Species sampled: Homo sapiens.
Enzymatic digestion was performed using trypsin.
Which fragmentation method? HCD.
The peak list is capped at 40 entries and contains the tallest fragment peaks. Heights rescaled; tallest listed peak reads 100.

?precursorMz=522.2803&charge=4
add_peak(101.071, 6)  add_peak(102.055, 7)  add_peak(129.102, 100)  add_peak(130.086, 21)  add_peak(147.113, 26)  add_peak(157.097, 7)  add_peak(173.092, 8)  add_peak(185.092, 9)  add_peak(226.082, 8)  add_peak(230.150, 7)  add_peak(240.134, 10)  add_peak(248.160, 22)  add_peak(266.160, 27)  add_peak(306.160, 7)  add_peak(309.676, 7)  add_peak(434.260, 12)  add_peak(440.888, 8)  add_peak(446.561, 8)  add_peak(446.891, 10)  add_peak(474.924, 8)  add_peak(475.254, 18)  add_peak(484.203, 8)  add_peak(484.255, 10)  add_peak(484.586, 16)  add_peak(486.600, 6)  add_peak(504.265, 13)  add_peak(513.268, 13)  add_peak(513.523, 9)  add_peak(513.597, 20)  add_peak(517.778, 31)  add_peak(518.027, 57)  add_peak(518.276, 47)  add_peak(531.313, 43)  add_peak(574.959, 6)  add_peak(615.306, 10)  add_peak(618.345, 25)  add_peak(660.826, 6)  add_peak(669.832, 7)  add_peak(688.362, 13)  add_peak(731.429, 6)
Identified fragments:
101.071 → a1
102.055 → imm E
129.102 → y1-H2O
130.086 → y1-NH3
147.113 → y1
157.097 → int. SP-CO
185.092 → int. SP
226.082 → b2-H2O
230.150 → y2-H2O
248.160 → y2
266.160 → y5++
306.160 → b5-H2O++
309.676 → y6++
434.260 → y4
484.203 → b4-NH3
486.600 → y13+++
517.778 → parent-H2O++++
518.027 → parent-NH3++++
518.276 → parent-NH3++++ iso1
531.313 → y5
618.345 → y6
669.832 → b11-NH3++
731.429 → y7
Peptide call: QDKEKPEKDKEISPSVTK [90%]
Modifications: none; Molecular formula: C89H152N24O33; Calculated mass: 2085.0954 Da; Mass error: -1.6 ppm; Neutral mass: 2085.092 Da; Order taken from the database: Q1-K5, P6-E11, S15-V16